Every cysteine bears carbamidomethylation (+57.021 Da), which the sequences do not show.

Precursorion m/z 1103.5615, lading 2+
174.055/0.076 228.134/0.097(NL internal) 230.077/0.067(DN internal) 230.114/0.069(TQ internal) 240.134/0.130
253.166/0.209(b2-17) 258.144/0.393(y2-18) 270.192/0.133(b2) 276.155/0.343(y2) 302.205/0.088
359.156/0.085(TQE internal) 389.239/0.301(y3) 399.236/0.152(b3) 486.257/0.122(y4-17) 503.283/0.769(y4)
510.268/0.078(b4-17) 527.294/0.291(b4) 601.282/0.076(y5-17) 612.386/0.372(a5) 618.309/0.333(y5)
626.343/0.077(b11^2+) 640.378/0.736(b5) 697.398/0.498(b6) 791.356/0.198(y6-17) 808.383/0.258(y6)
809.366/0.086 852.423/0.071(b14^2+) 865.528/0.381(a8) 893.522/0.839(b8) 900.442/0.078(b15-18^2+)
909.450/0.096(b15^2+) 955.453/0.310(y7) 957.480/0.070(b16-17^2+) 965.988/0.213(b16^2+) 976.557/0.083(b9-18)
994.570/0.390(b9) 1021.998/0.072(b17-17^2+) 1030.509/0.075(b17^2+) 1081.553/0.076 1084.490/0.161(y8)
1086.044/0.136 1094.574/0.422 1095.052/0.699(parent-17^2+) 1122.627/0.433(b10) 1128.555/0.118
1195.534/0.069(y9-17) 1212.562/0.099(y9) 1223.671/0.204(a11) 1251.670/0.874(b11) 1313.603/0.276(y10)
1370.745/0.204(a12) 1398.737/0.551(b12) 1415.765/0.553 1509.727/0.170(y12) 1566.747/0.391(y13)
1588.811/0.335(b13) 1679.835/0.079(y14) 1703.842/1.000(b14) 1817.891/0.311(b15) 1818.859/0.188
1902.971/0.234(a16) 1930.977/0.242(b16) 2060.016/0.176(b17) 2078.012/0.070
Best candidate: LREQIGPVTQEFW(kyn)DNLEK
Confidence in the match: 0.90
Other candidates: -
Modified residues: oxidation to kynurenine on W13
Molecular formula: C98H152N26O32
Calculated monoisotopic mass: 2205.1066 Da
Matched intensity: 88%
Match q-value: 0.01

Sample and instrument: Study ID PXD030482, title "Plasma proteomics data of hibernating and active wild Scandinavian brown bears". The sample analysed here came from Ursus arctos arctos. The sample: material: blood plasma (EDTA); extract: 50K MWCO filter permeate. Protease used: trypsin. Mass spectrometer Q Exactive HF, fragmentation HCD.